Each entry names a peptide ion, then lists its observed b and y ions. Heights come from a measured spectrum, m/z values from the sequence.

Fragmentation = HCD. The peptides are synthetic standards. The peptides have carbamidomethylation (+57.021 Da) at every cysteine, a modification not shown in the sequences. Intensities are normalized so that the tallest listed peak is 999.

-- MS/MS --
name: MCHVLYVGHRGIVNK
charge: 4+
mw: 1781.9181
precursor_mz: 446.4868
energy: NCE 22
No.	m/z	abundance	label
1	551.300	999	y14^3+
2	440.759	899	y8^2+
3	571.825	884	y10^2+
4	490.293	644	y9^2+
5	497.956	244	y13^3+
6	528.206	205	b4
7	641.290	172	b5
8	429.137	170	b3
9	628.367	145	y11^2+
10	804.353	133	b6
11	321.149	105	b5^2+
12	381.552	91	y10^3+
13	147.113	90	y1
14	546.278	84	b14^3+
15	412.248	75	y7^2+
16	402.680	73	b6^2+
17	419.247	71	y11^3+
18	327.198	64	y9^3+
19	677.901	56	y12^2+
20	360.224	45	y3
21	261.156	40	y2
22	452.270	39	y12^3+
23	292.078	33	b2
24	508.264	28	b13^3+
25	294.175	23	y8^3+
26	761.892	22	b13^2+
27	264.607	21	b4^2+
28	880.511	18	y8

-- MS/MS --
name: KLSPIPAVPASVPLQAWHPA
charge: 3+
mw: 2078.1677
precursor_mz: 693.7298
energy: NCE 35
No.	m/z	abundance	label
1	806.513	999	b8
2	919.478	832	y8
3	460.243	428	y8^2+
4	187.108	421	y2
5	707.445	286	b7
6	324.167	285	y3
7	539.355	267	b5
8	581.283	163	y5
9	709.342	158	y6
10	1160.704	139	b12
11	1061.635	127	b11
12	822.426	121	y7
13	637.338	92	y12^2+
14	318.708	78	b6^2+
15	974.603	70	b10
16	452.287	62	b9^2+
17	827.459	58	y16^2+
18	329.218	56	b3
19	354.226	53	b7^2+
20	242.186	49	b2
21	510.246	48	y4
22	509.777	46	y9^2+
23	403.760	42	b8^2+

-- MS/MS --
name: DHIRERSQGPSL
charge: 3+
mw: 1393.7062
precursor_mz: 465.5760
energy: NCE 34
No.	m/z	abundance	label
1	540.271	999	b9^2+
2	632.313	325	b11^2+
3	132.102	235	y1
4	253.093	108	b2
5	511.760	82	b8^2+
6	571.817	72	y10^2+
7	588.797	40	b10^2+
8	515.275	29	y9^2+
9	447.731	22	b7^2+
10	404.215	19	b6^2+
11	588.299	17	y6
12	316.187	15	y3
13	366.177	15	b3
14	219.134	15	y2
15	110.071	14	immonium H
16	522.278	10	b4
17	651.321	10	b5
18	501.267	8	y5
19	640.347	6	y11^2+
20	326.164	4	b5^2+
21	261.643	3	b4^2+
22	373.208	2	y4